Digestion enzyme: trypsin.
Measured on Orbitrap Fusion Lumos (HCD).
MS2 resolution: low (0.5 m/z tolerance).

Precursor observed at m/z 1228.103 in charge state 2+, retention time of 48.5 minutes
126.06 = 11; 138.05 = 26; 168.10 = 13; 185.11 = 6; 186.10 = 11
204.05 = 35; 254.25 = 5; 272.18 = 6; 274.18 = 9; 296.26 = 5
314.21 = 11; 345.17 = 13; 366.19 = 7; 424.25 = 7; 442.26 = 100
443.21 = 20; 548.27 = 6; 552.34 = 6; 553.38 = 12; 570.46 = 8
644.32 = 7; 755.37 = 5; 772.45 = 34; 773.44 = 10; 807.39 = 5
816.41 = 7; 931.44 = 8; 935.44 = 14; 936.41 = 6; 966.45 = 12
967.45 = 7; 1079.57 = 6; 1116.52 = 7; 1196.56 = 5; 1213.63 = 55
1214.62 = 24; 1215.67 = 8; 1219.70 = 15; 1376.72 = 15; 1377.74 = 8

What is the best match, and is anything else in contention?
IASFSQNCDIYPGKDFVQPPTK
How sure: confident, 99%

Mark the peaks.
168.10 is b2-NH3, 185.11 is b2, 254.25 is b3-H2O, 272.18 is b3, 345.17 is y3, 424.25 is y4-H2O, 442.26 is y4, 443.21 is y4 isotope, 552.34 is y5-H2O, 553.38 is y5-NH3, 570.46 is y5, 816.41 is y7, 931.44 is y8, 966.45 is b9, 967.45 is b9 isotope, 1079.57 is b10, 1116.52 is y10, 1196.56 is y11-NH3, 1213.63 is y11, 1214.62 is y11 isotope, 1376.72 is y12, 1377.74 is y12 isotope

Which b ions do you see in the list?
b2, b3, b9 and b10.

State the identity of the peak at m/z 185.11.
mz=185.11; ion=b2; description=the first 2 residues (IA), charge 1+

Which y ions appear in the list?
y3, y4, y5, y7, y8, y10, y11 and y12.